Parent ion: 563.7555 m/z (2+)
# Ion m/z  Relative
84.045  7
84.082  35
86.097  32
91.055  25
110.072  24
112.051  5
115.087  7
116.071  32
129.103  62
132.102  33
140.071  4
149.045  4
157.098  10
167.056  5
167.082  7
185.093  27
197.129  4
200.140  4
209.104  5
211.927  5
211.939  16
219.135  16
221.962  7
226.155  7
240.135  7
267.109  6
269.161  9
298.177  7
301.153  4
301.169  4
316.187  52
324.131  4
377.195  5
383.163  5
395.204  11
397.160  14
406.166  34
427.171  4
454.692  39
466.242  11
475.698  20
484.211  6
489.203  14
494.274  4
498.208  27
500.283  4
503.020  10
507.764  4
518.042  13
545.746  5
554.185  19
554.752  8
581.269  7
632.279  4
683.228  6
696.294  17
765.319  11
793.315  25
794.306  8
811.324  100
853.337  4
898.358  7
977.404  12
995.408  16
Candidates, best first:
- KEHADDDPSL (secure, 99%)
Formula: C46H71N13O20
Error: +2.3 ppm
Intensity explained: 64%
Protein: Lysine-specific demethylase 2B (KDM2B, Q8NHM5)
Position in protein: 553-562
Explained peaks:
811.324: b7
316.187: y3
454.692: b8^2
84.082: immonium K-NH3
406.166: b7^2
132.102: y1
86.097: immonium L/I
498.208: b9^2
185.093: int PS
793.315: b7-H2O
110.072: immonium H
696.294: b6
219.135: y2
995.408: b9
397.160: b7-H2O^2
489.203: b9-H2O^2
977.404: b9-H2O
395.204: b3
466.242: b4
157.098: int PS-CO
554.752: p-H2O^2
240.135: b2-H2O
84.045: immonium E-H2O
298.177: y3-H2O
581.269: b5
167.082: int PS-H2O
267.109: int EH
209.104: int HA
377.195: b3-H2O
324.131: int HAD

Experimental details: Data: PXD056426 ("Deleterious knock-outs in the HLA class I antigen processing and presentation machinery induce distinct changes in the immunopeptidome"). The specimen is from Homo sapiens. These peptides were analyzed without prior protease digestion. Tandem mass spectra were obtained on Q Exactive HF by means of HCD fragmentation.